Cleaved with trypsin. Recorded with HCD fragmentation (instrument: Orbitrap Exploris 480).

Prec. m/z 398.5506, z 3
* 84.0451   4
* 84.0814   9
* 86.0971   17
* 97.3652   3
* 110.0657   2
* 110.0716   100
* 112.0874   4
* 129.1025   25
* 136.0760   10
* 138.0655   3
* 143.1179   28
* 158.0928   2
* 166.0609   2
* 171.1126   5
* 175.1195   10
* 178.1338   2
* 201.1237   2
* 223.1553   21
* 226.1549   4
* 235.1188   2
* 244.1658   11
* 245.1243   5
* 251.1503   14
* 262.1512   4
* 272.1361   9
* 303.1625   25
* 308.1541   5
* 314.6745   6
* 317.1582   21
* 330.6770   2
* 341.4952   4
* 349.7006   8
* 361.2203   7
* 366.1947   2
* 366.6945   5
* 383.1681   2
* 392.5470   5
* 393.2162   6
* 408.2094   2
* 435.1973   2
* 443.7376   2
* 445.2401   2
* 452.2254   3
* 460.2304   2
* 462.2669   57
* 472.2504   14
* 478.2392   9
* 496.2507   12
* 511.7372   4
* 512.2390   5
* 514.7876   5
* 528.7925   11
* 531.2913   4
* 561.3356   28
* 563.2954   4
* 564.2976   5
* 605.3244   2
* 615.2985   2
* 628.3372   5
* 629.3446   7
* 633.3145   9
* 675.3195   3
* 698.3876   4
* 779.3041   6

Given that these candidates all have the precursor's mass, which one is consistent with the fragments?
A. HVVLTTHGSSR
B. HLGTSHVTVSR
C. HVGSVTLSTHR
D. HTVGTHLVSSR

Candidate B.

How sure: firm
Annotated peaks: imm(L/I) (86.0971), imm(H) (110.0716), imm(R-NH3) (112.0874), internal LG-CO (143.1179), y1-NH3 (158.0928), internal LG (171.1126), y1 (175.1195), internal VT (201.1237), a2 (223.1553), y2-NH3 (245.1243), b2 (251.1503), y2 (262.1512), b6-H2O^2 (308.1541), b6^2 (317.1582), y6^2 (349.7006), y3 (361.2203), b7^2 (366.6945), internal GTSH (383.1681), p-H2O^3 (392.5470), y7^2 (393.2162), b8-H2O^2 (408.2094), y8^2 (443.7376), y4-NH3 (445.2401), y4 (462.2669), y9^2 (472.2504), b5-H2O (478.2392), b5 (496.2507), y10^2 (528.7925), y5 (561.3356), b6-H2O (615.2985), b6 (633.3145), y6 (698.3876)
Probably mixed in: RDYKPLDQR (3+, m/z 397.55): b2 (272.1361), b3 (435.1973), y4 (531.2913), b4 (563.2954), y5 (628.3372)